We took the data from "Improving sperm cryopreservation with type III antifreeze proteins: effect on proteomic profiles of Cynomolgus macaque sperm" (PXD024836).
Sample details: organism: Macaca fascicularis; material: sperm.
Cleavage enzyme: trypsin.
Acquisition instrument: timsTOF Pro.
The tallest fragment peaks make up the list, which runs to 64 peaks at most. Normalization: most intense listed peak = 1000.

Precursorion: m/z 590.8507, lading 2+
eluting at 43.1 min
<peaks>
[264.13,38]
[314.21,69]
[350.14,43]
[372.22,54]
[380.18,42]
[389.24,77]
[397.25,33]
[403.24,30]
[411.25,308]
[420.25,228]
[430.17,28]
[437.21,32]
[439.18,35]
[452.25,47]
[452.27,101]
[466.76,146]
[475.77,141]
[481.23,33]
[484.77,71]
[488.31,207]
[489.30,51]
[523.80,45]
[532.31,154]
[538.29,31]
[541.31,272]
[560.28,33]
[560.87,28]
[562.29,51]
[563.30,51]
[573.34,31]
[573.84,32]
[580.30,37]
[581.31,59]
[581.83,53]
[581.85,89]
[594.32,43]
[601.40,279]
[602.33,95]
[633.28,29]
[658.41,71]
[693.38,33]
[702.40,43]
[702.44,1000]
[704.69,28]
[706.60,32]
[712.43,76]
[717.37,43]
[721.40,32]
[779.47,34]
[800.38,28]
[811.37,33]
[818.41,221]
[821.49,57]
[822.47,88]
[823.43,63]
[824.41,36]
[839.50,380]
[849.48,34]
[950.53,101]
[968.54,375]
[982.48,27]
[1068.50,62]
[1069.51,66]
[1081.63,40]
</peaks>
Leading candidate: VLEHTIVTLR
Assignment confidence: very high, 99%
Modified residues: none
Formula: C53H93N15O15
Calculated monoisotopic mass: 1179.6976 Da
Mass error: -9.1 ppm
Intensity explained: 66%
Bond coverage: 7 of 9
Measured neutral mass: 1179.687 Da
Peptide ends: one end was not made by the enzyme
Order taken from the database: T8-R10
Assignments:
<peaks>
[264.13,38] none
[314.21,69] a3
[350.14,43] none
[372.22,54] y3-NH3
[380.18,42] none
[389.24,77] y3
[397.25,33] none
[403.24,30] none
[411.25,308] y7-H2O++
[420.25,228] y7++
[430.17,28] none
[437.21,32] none
[439.18,35] none
[452.25,47] none
[452.27,101] none
[466.76,146] none
[475.77,141] y8-H2O++
[481.23,33] none
[484.77,71] y8++
[488.31,207] y4
[489.30,51] none
[523.80,45] none
[532.31,154] y9-H2O++
[538.29,31] none
[541.31,272] y9++
[560.28,33] none
[560.87,28] none
[562.29,51] b5-H2O
[563.30,51] none
[573.34,31] none
[573.84,32] none
[580.30,37] b5
[581.31,59] none
[581.83,53] none
[581.85,89] parent-H2O++
[594.32,43] none
[601.40,279] y5
[602.33,95] none
[633.28,29] none
[658.41,71] none
[693.38,33] b6
[702.40,43] none
[702.44,1000] y6
[704.69,28] none
[706.60,32] none
[712.43,76] none
[717.37,43] none
[721.40,32] none
[779.47,34] none
[800.38,28] none
[811.37,33] none
[818.41,221] none
[821.49,57] y7-H2O
[822.47,88] y7-NH3
[823.43,63] none
[824.41,36] none
[839.50,380] y7
[849.48,34] none
[950.53,101] y8-H2O
[968.54,375] y8
[982.48,27] none
[1068.50,62] none
[1069.51,66] none
[1081.63,40] y9
</peaks>